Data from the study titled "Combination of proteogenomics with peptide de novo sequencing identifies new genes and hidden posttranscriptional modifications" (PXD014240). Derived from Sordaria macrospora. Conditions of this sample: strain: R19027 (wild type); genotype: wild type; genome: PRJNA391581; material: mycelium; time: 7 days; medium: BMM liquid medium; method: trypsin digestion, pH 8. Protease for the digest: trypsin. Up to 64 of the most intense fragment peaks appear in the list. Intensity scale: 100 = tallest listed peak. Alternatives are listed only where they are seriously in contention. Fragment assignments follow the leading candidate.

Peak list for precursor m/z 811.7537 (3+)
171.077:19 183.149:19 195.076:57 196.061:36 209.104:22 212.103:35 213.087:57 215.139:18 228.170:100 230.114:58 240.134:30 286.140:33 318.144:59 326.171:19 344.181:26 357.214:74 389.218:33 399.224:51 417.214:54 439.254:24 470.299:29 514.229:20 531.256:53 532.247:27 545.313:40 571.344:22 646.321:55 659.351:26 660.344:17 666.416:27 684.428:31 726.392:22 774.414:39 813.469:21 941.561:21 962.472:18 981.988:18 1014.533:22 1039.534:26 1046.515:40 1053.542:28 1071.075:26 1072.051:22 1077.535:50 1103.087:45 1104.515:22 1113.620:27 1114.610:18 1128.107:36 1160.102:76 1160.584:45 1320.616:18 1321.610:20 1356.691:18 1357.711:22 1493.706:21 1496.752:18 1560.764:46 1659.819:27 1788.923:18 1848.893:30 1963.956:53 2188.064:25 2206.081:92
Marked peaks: {"y(2)-H2O": 212.103, "y(2)-NH3": 213.087, "internal LT": 215.139, "b(2)": 228.170, "y(2)": 230.114, "internal PGY": 318.144, "internal ELT-H2O": 326.171, "internal ELT": 344.181, "b(3)": 357.214, "internal PGYV": 417.214, "b(4)": 470.299, "internal PGYVN": 531.256, "y(5)-NH3": 532.247, "b(5)": 571.344, "y(6)": 646.321, "b(6)-H2O": 666.416, "b(6)": 684.428, "y(7)": 774.414, "b(7)": 813.469, "b(8)": 941.561, "y(10)": 1077.535, "b(10)": 1113.620, "y(12)": 1320.616, "y(12) isotope": 1321.610, "b(12)": 1356.691, "b(14)": 1560.764, "b(15)": 1659.819, "y(18)": 1963.956, "y(20)-H2O": 2188.064, "y(20)": 2206.081}
Proposed peptide: VKELTIEKGDGWGM[Oxidation]VKPGYVNP (very strong, 99%)
Formula: C110H173N27O33S; Calculated mass: 2432.2410 Da; Precursor error: -0.7 ppm; Share of listed intensity explained: 55%; Protein: CENP-V/GFA domain-containing protein (SMACR_01804, A0A8S9A3H4); Residues: 299-320